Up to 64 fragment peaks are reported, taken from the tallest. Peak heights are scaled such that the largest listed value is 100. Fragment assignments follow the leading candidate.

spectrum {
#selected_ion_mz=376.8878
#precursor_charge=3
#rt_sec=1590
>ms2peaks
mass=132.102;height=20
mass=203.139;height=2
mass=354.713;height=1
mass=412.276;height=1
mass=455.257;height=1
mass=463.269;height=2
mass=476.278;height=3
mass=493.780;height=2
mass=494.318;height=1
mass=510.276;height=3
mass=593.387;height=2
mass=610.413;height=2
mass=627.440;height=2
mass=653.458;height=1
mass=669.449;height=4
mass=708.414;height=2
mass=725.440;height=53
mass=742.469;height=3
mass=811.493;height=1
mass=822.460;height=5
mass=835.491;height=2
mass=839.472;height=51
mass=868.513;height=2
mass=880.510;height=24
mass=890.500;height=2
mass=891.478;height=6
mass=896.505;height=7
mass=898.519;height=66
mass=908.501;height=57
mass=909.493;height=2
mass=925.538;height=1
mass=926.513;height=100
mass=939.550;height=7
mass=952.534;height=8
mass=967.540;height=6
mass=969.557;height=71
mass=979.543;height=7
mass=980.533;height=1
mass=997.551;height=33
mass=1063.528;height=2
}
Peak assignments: y1 (132.102), y2 (203.139), b6-17^2 (354.713), b3 (412.276), b4-17 (494.318), b5-17 (593.387), b5 (610.413), b6-17 (708.414), b6 (725.440), b7-17 (822.460), a8 (898.519), b8-18 (908.501), b8-17 (909.493), b8 (926.513), a9 (969.557), b9-18 (979.543), b9-17 (980.533), b9 (997.551)
Rank 1: RVRVVDNSAL - 99%
Mods: none | Precursor error: +0.4 ppm | Share of listed intensity explained: 75% | Backbone bonds with an ion: 5 of 9 | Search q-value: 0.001 | Observed mass: 1127.642 Da | Residues the ladder does not order: R1-R3, N7-S8

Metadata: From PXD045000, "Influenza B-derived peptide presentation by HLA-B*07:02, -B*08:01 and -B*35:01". Organism: Homo sapiens. There was no protease digestion in this experiment. Analysis was carried out on Q Exactive.